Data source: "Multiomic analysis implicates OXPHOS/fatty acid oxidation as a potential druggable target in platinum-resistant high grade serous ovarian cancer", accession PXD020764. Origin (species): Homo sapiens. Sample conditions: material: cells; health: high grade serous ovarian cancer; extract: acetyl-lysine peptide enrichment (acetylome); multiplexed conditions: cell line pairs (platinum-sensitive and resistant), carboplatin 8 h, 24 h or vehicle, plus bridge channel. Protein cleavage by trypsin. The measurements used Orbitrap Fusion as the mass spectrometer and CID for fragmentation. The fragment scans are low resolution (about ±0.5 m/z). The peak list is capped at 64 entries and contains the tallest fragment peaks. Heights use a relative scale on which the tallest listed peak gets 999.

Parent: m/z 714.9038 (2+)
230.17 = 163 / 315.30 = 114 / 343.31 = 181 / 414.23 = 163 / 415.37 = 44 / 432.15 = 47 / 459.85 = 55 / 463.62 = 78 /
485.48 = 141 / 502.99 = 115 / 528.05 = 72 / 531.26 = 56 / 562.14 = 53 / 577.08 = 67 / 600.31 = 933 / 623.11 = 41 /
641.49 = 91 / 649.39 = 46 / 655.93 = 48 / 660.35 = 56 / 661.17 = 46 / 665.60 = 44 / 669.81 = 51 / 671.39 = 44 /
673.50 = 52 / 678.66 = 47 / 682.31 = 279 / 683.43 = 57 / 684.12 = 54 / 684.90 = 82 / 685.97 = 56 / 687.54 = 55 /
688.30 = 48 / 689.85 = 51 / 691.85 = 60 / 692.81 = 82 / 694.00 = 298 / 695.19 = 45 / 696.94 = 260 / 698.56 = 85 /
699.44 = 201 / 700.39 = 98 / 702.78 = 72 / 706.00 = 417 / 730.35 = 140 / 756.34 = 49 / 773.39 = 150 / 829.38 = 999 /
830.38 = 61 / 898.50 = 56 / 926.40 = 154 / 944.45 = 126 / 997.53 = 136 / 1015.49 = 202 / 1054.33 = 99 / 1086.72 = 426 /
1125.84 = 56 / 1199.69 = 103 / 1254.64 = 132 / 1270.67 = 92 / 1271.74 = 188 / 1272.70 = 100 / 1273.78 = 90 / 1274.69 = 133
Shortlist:
#1 [TMT6plex]-LAADVGK[Acetyl]AGAER (almost certain, 99%)
PTMs: a TMT 6/10/11-plex tag on the N-terminus and acetylation on K7
Elemental formula: C58[13C]4H106N17[15N]O20
Share of listed intensity explained: 60%
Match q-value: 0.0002
From protein: ADP/ATP translocase 2 (SLC25A5, P05141)
Residues: 141-152
Species: Homo sapiens
Order taken from the database: K7-A8, G9-E11
Peak annotations:
315.30 → a1
343.31 → b1
414.23 → b2
432.15 → y4
485.48 → b3
600.31 → b4
671.39 → a5
682.31 → b5-NH3
683.43 → b5-NH3 13C
699.44 → b5
700.39 → b5 13C
706.00 → p-H2O 2+
730.35 → y7
756.34 → b6
829.38 → y8
830.38 → y8 13C
898.50 → a7
926.40 → y9-H2O or b7
944.45 → y9
997.53 → b8
1015.49 → y10
1086.72 → y11
1254.64 → b11